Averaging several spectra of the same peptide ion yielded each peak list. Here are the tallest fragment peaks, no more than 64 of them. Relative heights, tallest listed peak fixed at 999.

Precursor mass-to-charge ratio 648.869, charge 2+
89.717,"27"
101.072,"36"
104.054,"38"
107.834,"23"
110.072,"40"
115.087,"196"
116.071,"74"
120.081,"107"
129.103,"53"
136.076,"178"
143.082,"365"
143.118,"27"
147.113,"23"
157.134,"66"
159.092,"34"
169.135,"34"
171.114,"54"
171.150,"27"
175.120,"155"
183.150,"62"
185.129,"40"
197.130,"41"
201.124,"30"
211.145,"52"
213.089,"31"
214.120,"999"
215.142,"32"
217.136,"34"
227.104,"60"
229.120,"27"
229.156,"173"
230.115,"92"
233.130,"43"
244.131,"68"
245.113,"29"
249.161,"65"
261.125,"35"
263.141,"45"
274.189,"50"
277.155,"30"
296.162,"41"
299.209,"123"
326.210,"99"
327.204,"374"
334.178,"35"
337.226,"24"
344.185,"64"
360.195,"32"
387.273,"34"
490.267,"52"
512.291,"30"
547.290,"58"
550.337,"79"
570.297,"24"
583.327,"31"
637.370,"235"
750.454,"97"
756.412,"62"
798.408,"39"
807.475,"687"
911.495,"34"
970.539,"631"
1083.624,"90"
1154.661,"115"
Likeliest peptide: [Carbamyl]-VALYGISYLVR
Est. probability: 0.99
Mods: carbamylation on the N-terminus; Formula: C61H97N15O16; Calculated monoisotopic mass: 1295.7238 Da; Cleavages seen: 10 of 10; Protein match: PFL-like enzyme TdcE (tdcE, P42632); Residues: 189-199; Species: Escherichia coli
Assigned peaks: 115.087 [a1], 136.076 [imm. Y], 143.082 [b1], 143.118 [internal GI-CO], 157.134 [internal AL-CO], 171.114 [internal GI], 175.120 [y1], 185.129 [internal AL], 201.124 [internal IS], 214.120 [b2], 249.161 [internal LY-CO], 274.189 [y2], 277.155 [internal LY], 299.209 [a3], 327.204 [b3], 334.178 [internal LYG], 387.273 [y3], 490.267 [b4], 547.290 [b5], 550.337 [y4], 637.370 [y5], 750.454 [y6], 807.475 [y7], 970.539 [y8], 1083.624 [y9], 1154.661 [y10]

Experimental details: Organism: Escherichia coli. Fragmentation was done with HCD.